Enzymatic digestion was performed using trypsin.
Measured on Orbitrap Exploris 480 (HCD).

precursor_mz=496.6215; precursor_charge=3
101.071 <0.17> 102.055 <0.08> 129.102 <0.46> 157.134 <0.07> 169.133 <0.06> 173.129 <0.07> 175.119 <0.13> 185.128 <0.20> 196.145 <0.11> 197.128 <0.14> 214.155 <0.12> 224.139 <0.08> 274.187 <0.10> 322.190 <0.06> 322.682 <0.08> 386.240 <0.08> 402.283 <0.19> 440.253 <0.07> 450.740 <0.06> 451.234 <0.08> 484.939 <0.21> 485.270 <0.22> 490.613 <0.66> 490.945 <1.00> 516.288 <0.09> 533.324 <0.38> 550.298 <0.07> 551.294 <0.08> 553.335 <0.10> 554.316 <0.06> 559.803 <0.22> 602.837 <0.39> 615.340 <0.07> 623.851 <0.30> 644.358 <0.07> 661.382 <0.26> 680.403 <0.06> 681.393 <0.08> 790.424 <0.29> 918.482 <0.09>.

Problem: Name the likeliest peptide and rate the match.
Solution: QLKSLQEQMKVR 90%

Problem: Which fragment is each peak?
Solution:
490.945 → precursor-NH3+++
490.613 → precursor-H2O+++
533.324 → y4+
623.851 → y10++
790.424 → y6+
661.382 → y5+
559.803 → y9++
402.283 → y3+
101.071 → a1+
175.119 → y1+
214.155 → a2+
553.335 → b5-NH3+
274.187 → y2+
918.482 → y7+
516.288 → y8++
322.682 → y5-NH3++
451.234 → y7-NH3++
102.055 → immonium E
224.139 → b2-H2O+
551.294 → y9-NH3++
681.393 → b6-NH3+
615.340 → y10-NH3++
440.253 → b4-NH3+
644.358 → y5-NH3+
450.740 → y7-H2O++

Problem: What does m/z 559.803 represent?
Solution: m/z 559.803 is assigned as y9++, that is, the last 9 residues (SLQEQMKVR), charge 2+.

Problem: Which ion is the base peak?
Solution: m/z: 490.945 | Ion: precursor-NH3+++ | Description: the whole peptide after loss of ammonia